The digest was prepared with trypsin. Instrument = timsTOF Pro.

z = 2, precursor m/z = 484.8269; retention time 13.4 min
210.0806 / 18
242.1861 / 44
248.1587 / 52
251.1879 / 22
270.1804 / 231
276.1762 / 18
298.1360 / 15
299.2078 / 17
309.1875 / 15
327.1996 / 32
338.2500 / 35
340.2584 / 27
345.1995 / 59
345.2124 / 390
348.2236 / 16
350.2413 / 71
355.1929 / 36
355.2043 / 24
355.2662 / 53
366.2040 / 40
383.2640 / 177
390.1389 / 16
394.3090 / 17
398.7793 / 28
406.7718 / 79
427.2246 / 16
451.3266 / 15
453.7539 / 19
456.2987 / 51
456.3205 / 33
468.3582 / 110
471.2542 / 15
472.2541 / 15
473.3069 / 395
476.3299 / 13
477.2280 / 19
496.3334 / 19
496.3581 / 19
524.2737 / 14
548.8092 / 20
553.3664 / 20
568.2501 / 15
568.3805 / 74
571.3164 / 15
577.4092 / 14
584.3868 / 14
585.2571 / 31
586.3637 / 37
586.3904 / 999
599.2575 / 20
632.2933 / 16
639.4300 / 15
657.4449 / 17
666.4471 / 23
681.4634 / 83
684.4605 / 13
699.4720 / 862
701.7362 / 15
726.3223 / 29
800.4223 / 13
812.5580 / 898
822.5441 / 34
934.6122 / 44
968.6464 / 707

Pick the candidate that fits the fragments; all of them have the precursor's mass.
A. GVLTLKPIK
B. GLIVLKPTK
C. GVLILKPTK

C; GVLILKPTK. b and y ions matched in the spectrum: 6 for A, 8 for B and 11 for C.

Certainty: 0.99
Annotated peaks: [(586.39, "y5"), (812.56, "y7"), (699.47, "y6"), (968.65, "precursor"), (473.31, "y4"), (345.21, "y3"), (270.18, "b3"), (383.26, "b4"), (681.46, "y6-H2O"), (568.38, "y5-H2O"), (350.24, "y6²⁺"), (248.16, "y2"), (242.19, "a3"), (822.54, "b8"), (456.32, "y8²⁺"), (327.20, "y3-H2O"), (340.26, "int(LIL)")]